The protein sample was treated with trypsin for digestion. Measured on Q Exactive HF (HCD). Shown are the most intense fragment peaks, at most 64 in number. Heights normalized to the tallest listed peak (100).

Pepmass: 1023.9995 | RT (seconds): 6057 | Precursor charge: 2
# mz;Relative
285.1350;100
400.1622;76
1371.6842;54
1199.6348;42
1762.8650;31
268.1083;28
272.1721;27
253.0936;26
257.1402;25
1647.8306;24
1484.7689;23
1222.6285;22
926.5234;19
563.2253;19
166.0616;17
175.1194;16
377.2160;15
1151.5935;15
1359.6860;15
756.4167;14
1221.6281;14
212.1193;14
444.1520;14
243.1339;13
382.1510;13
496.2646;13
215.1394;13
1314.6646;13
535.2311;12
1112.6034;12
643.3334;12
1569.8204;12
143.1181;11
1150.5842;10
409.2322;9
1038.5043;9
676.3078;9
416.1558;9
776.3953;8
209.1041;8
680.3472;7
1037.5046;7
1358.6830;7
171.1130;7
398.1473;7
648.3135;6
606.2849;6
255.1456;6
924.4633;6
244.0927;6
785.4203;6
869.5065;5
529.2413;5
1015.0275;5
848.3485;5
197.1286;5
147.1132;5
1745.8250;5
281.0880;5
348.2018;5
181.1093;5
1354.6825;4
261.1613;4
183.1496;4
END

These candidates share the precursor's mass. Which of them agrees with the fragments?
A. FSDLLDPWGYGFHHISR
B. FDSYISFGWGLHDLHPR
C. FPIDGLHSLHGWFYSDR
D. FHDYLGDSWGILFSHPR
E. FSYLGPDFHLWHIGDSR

FHDYLGDSWGILFSHPR, candidate D. Count the b and y ions that match: 1 for A, 3 for B, 2 for C, 19 for D and 1 for E.

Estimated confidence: 99%
Ions assigned: 285.1350: b2+, 400.1622: b3+, 1371.6842: y12+, 1199.6348: y10+, 1762.8650: y15+, 272.1721: y2+, 253.0936: int(HD), 257.1402: a2+, 1647.8306: y14+, 1484.7689: y13+, 926.5234: y8+, 563.2253: b4+, 175.1194: y1+, 756.4167: y6+, 382.1510: b3-H2O+, 496.2646: y4+, 1314.6646: y11+, 535.2311: a4+, 1112.6034: y9+, 643.3334: y5+, 143.1181: int(LG-CO), 409.2322: y3+, 676.3078: b5+, 416.1558: int(HDY), 171.1130: int(LG), 648.3135: a5+, 255.1456: y2-NH3+, 869.5065: y7+, 529.2413: int(HDYL), 1745.8250: y15-NH3+, 261.1613: int(LF)
Probably mixed in: ELFSPLHALNFGIGGDTTR, 2+, precursor 1023.03. Ions: 243.1339: b2+, 377.2160: y3+, 606.2849: y6+, 776.3953: y8+, 1037.5046: y10+, 1150.5842: y11+, 1221.6281: y12+, 1358.6830: y13+